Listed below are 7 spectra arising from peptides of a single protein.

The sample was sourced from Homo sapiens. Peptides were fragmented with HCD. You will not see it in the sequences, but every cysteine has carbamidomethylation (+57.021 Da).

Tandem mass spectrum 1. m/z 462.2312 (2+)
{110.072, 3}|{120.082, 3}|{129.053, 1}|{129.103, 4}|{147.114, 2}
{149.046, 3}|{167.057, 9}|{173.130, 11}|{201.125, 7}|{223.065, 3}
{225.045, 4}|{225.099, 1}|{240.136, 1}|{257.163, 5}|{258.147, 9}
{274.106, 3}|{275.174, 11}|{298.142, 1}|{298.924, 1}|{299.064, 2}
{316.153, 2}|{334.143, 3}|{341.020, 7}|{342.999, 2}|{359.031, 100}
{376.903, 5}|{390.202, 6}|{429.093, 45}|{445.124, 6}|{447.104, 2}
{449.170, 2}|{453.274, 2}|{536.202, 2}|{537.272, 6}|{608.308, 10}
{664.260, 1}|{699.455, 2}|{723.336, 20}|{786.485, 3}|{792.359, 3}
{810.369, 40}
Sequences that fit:
1. ISDAFDQK, almost certain
Annotation: Imm-F 120.082, y1-H2O 129.103, y1 147.114, a2 173.130, b2 201.125, y2-H2O 257.163, y2-NH3 258.147, internal-SDA 274.106, y2 275.174, b3-H2O 298.142, b3 316.153, internal-DAF 334.143, y3 390.202, internal-DAFD 449.170, y4 537.272, y5 608.308, y6 723.336, y7-H2O 792.359, y7 810.369

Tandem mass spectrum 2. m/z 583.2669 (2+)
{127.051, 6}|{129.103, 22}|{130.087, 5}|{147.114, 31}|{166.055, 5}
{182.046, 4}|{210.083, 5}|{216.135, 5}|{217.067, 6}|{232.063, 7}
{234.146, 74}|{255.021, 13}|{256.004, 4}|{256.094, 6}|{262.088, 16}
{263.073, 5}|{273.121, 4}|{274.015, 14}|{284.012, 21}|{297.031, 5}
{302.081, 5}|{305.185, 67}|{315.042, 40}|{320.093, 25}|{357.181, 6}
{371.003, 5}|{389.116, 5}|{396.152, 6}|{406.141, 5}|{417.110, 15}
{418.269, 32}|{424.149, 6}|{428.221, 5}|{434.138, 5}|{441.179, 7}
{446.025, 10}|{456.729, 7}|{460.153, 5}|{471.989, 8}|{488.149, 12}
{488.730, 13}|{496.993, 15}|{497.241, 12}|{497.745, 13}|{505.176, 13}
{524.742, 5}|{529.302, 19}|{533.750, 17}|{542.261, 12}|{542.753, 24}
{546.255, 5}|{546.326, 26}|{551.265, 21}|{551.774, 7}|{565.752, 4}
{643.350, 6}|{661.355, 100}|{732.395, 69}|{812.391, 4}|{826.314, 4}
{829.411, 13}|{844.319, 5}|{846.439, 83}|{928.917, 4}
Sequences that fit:
1. GDM[+15.9949]NADQLASK, almost certain
Annotation: y1-H2O 129.103, y1-NH3 130.087, y1 147.114, y2-H2O 216.135, y2 234.146, b3-CH4SO 256.094, internal-M[+15.9949]N 262.088, internal-DM[+15.9949] 263.073, b3-H2O 302.081, y3 305.185, b3 320.093, internal-DQL 357.181, a4 406.141, b4-NH3 417.110, y4 418.269, b4 434.138, b5-CH4SO 441.179, b5-NH3 488.149, y9-NH3^2+ 488.730, y9^2+ 497.241, y9^2+ isotope 497.745, b5 505.176, y5-NH3 529.302, y5 546.326, parent-CH4SO^2+ 551.265, y6-H2O 643.350, y6 661.355, y7 732.395, y8-NH3 829.411, b8-NH3 844.319, y8 846.439

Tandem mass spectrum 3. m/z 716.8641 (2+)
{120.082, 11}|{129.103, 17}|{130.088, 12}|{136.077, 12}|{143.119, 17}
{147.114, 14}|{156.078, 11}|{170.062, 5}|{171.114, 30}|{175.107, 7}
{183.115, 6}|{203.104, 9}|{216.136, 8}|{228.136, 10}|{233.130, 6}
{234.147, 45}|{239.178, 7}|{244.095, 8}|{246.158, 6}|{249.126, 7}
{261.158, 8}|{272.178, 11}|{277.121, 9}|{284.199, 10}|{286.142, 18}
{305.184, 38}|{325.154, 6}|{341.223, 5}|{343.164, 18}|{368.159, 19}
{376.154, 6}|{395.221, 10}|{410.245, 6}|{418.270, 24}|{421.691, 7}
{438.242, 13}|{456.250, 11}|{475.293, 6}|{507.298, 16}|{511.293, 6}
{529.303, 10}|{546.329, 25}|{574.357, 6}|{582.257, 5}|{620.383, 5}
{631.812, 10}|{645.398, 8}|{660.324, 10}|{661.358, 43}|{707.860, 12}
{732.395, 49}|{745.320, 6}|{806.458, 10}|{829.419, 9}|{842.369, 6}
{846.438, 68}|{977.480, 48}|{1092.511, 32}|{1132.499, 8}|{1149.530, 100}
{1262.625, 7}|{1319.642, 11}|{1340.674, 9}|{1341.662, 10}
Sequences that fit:
1. LGLGDMNADQLASK, almost certain
Annotation: y1-H2O 129.103, y1-NH3 130.088, a2 143.119, y1 147.114, b2 171.114, y2-H2O 216.136, internal-GLG 228.136, y2 234.147, internal-DQ 244.095, b3 284.199, internal-LGD 286.142, y3 305.184, b4 341.223, internal-GLGD 343.164, y4 418.270, b5-H2O 438.242, b5 456.250, y5-NH3 529.303, y5 546.329, y12^2+ 631.812, y13^2+ 660.324, y6 661.358, parent-H2O^2+ 707.860, y7 732.395, y8-NH3 829.419, y8 846.438, y9 977.480, y10 1092.511, y11-NH3 1132.499, y11 1149.530, y12 1262.625, y13 1319.642

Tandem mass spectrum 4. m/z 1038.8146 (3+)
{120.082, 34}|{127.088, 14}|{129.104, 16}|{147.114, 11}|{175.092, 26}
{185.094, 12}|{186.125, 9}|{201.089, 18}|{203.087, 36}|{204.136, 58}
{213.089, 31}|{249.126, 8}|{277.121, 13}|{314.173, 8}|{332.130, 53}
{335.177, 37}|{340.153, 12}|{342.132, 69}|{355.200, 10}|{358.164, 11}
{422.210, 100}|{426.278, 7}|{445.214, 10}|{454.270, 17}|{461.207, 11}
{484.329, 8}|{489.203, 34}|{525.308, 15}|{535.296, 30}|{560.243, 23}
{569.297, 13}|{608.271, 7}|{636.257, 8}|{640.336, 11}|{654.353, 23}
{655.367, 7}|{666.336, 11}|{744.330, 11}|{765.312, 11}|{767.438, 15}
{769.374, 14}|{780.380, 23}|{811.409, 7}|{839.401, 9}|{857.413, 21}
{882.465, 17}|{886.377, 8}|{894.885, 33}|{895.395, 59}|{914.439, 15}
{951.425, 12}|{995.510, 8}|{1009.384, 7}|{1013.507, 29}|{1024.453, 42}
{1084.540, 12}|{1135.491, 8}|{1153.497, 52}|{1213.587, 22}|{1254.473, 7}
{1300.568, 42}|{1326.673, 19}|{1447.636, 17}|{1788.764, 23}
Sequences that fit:
1. AMEIDPSLGVAELPDEFFEEDNMLSMGK, almost certain
Annotation: Imm-F 120.082, y1-H2O 129.104, y1 147.114, a2 175.092, internal-PS 185.094, y2-H2O 186.125, internal-AE 201.089, b2 203.087, y2 204.136, internal-DP 213.089, internal-EF-CO 249.126, internal-EF 277.121, internal-AEL 314.173, b3 332.130, y3 335.177, internal-EID-H2O 340.153, internal-PDE 342.132, internal-PSLG 355.200, internal-EID 358.164, y4 422.210, b4 445.214, internal-PSLGV 454.270, internal-MEID 489.203, internal-PSLGVA 525.308, y5 535.296, b5 560.243, y6 666.336, b7 744.330, internal-PDEFFE 765.312, y7 780.380, b8-H2O 839.401, b8 857.413, y15-NH3^2+ 886.377, y15^2+ 894.885, b9 914.439, y16^2+ 951.425, b10 1013.507, y9 1024.453, b11 1084.540, y10-H2O 1135.491, y10 1153.497, b12 1213.587, y11 1300.568, b13 1326.673, y12 1447.636, y15 1788.764

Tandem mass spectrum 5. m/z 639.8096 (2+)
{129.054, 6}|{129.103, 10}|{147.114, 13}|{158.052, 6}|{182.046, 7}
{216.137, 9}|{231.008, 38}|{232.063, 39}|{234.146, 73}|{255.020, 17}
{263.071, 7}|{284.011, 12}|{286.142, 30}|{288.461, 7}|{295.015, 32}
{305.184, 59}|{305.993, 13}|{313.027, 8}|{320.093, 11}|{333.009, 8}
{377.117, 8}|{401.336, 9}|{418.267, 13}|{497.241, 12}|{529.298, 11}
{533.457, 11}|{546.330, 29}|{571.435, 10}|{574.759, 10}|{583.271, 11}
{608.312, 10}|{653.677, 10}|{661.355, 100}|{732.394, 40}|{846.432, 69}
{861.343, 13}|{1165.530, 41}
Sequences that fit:
1. LGDM[+15.9949]NADQLASK, almost certain
Annotation: y1-H2O 129.103, y1 147.114, y2-H2O 216.137, y2 234.146, internal-DM[+15.9949] 263.071, b3 286.142, y3 305.184, internal-GDM[+15.9949] 320.093, internal-DM[+15.9949]N 377.117, y4 418.267, y9^2+ 497.241, y5-NH3 529.298, y5 546.330, y11-NH3^2+ 574.759, y11^2+ 583.271, y6 661.355, y7 732.394, y8 846.432, b8 861.343, y11 1165.530

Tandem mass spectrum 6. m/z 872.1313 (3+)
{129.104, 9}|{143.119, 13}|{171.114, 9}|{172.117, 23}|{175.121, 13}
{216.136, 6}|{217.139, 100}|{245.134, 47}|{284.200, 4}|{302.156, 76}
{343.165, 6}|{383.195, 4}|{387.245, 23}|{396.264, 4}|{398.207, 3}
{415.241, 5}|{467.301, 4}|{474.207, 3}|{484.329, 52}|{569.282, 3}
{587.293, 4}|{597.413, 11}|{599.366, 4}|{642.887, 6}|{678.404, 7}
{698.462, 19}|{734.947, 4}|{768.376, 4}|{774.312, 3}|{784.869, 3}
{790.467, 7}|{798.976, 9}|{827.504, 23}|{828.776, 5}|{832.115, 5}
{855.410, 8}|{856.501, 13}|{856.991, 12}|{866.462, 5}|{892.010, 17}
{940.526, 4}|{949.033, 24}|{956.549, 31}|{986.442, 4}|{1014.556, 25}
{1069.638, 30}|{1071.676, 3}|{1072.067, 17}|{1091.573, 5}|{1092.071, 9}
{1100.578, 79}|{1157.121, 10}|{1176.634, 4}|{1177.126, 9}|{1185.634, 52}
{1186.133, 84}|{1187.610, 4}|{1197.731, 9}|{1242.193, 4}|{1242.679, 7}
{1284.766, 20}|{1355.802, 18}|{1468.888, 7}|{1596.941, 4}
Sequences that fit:
1. MLGLGDMNADQLASKLEETLPVIR, almost certain
Annotation: internal-LG-CO 143.119, internal-LG 171.114, y1 175.121, internal-SK 216.136, a2 217.139, b2 245.134, internal-LGL 284.200, b3 302.156, internal-GLGD 343.165, a4 387.245, b4 415.241, y4-NH3 467.301, y4 484.329, b6-H2O 569.282, b6 587.293, y5 597.413, y10^2+ 599.366, y11^2+ 642.887, y12^2+ 678.404, y6 698.462, y13^2+ 734.947, y14-NH3^2+ 790.467, y14^2+ 798.976, y7 827.504, parent-NH3^3+ 866.462, y16^2+ 892.010, y17-NH3^2+ 940.526, y17^2+ 949.033, y8 956.549, y18^2+ 1014.556, y9 1069.638, y19^2+ 1072.067, y20-H2O^2+ 1091.573, y20-NH3^2+ 1092.071, y20^2+ 1100.578, y21^2+ 1157.121, y22-H2O^2+ 1176.634, y22-NH3^2+ 1177.126, y22^2+ 1185.634, y22^2+ isotope 1186.133, y10 1197.731, y11 1284.766, y12 1355.802, y13 1468.888, y14 1596.941

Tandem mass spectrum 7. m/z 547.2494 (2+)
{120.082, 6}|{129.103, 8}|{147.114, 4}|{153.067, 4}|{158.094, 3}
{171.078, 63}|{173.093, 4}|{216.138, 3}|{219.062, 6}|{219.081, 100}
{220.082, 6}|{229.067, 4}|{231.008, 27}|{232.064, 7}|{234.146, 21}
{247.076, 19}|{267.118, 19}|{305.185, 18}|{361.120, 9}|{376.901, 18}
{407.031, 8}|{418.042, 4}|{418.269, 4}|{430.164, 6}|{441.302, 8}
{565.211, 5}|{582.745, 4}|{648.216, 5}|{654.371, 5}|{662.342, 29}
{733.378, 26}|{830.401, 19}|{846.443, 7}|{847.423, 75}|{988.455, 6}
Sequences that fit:
1. DMNADQ[+0.9840]LASK, almost certain
Annotation: y1-H2O 129.103, y1 147.114, y2-H2O 216.138, a2 219.081, a2 isotope 220.082, b2-H2O 229.067, y2 234.146, b2 247.076, y3 305.185, b3 361.120, y4 418.269, y6 662.342, y7 733.378, y8-NH3 830.401, y8 847.423

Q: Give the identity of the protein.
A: ATPase GET3 (GET3, O43681).

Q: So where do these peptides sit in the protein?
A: ISDAFDQK (79-86), AMEIDPSLGVAELPDEFFEEDNMLSMGK (102-129), MLGLGDMNADQLASKLEETLPVIR (207-230), LGLGDMNADQLASK (208-221), LGDMNADQLASK (210-221), GDMNADQLASK (211-221), DMNADQLASK (212-221).

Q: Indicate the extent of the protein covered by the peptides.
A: They cover 60 of 348 residues (17%).